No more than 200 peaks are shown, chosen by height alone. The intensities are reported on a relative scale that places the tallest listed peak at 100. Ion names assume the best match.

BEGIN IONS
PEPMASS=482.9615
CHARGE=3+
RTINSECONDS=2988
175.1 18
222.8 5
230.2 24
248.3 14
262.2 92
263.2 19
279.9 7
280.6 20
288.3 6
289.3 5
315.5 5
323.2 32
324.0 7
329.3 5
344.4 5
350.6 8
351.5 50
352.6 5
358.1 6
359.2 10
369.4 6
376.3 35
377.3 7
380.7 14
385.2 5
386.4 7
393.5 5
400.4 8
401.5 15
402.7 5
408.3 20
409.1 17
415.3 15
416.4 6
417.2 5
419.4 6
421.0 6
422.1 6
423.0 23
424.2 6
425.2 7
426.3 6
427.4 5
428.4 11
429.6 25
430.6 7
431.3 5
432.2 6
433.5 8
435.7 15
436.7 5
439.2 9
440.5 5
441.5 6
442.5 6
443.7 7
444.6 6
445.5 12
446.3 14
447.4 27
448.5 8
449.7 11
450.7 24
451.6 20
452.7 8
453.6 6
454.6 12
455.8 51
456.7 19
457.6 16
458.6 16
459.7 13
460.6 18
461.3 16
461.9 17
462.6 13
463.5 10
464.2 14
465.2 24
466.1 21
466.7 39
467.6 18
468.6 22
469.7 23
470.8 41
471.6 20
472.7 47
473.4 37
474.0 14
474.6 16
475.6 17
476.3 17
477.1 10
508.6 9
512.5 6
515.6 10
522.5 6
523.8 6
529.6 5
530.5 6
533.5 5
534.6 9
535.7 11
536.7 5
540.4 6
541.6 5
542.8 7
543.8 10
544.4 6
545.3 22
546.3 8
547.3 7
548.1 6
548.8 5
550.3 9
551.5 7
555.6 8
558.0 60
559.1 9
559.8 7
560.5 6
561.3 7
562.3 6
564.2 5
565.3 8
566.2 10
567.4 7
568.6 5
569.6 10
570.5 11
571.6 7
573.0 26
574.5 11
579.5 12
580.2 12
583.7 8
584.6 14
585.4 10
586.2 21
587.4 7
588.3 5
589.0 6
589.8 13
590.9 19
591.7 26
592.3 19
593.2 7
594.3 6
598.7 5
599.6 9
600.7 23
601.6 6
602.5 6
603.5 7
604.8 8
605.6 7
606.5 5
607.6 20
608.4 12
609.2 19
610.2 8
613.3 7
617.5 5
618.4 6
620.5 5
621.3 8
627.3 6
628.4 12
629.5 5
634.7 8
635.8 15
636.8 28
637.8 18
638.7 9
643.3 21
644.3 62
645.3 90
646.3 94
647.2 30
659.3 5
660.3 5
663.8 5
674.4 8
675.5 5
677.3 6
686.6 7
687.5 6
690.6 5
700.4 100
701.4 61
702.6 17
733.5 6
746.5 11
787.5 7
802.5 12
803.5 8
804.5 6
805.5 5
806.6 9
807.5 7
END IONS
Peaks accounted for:
* 175.1 = y1+
* 288.3 = y2+
* 351.5 = b5++
* 359.2 = b1+
* 466.7 = y6++
* 644.3 = b4+
* 645.3 = y3+
* 746.5 = y4+
* 802.5 = b6+
Proposed peptide: [TMT6plex]-EVGEGTK[TMT6plex]LR
How sure: 0.98
Modified residues: a TMT 6/10/11-plex tag on the N-terminus and a TMT 6/10/11-plex tag on K7
Error: +1.3 ppm
Bond coverage: 7 of 8
From protein: Tubby-related protein 1 (Tulp1, Q9Z273)
Location: 181-189
Neutral mass: 1445.863 Da
Order not fixed by the main ion series: V2-G3

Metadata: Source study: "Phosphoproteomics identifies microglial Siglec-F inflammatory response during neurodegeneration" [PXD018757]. The sample originates from Mus musculus. Recorded for this sample: method: TMT labelled, phosphopeptide enrichment, LC-MS/MS. The proteins underwent trypsin digestion. Fragmentation: CID. Fragment masses are of low resolution, good to about 0.5 m/z.